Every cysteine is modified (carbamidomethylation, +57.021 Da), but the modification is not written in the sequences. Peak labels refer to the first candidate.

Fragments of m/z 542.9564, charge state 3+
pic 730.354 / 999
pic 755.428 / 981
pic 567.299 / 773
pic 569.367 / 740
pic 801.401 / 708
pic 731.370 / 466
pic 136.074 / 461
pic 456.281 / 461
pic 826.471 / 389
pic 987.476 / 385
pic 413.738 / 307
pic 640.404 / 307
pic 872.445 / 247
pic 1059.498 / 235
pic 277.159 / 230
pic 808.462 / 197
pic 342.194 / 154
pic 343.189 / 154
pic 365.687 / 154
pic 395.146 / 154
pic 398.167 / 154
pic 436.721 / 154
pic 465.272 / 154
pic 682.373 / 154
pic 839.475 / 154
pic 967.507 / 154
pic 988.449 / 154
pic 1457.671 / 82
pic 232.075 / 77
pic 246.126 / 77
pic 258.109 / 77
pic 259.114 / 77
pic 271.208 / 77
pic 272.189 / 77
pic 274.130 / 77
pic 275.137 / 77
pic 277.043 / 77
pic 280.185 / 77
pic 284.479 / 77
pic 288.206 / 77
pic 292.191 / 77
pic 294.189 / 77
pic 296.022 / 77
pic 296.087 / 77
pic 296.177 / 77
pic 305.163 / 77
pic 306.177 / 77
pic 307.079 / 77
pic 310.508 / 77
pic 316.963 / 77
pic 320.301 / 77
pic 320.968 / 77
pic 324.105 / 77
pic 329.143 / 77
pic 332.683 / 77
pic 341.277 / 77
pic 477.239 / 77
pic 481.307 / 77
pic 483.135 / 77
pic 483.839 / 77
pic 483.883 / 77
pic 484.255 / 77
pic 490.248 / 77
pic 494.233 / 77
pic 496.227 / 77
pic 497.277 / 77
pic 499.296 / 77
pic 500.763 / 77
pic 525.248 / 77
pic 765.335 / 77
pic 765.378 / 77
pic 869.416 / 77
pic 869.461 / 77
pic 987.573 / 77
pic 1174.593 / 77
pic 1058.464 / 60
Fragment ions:
567.299  y4+
730.354  y5+
365.687  y5++
801.401  y6+
872.445  y7+
436.721  y7++
987.476  y8+
494.233  y8++
456.281  b4+
569.367  b5+
640.404  b6+
755.428  b7+
826.471  b8+
413.738  b8++
277.159  y2-NH3+
808.462  b8-H2O+
258.109  int(ADA)
324.105  int(YC)
329.143  int(ADAA)
136.074  Imm-Y
Suggested sequence: KVDIIADAAYCIFK - 99%
Modified residues: only the fixed ones
Chemical formula: C75H119N17O21S
Theoretical neutral mass: 1625.8487 Da
Bond coverage: 7 of 13
Observed mass: 1625.847 Da

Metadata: Organism(s): Sus scrofa domesticus. Proteins were proteolysed with trypsin. MS used: TripleTOF 5600.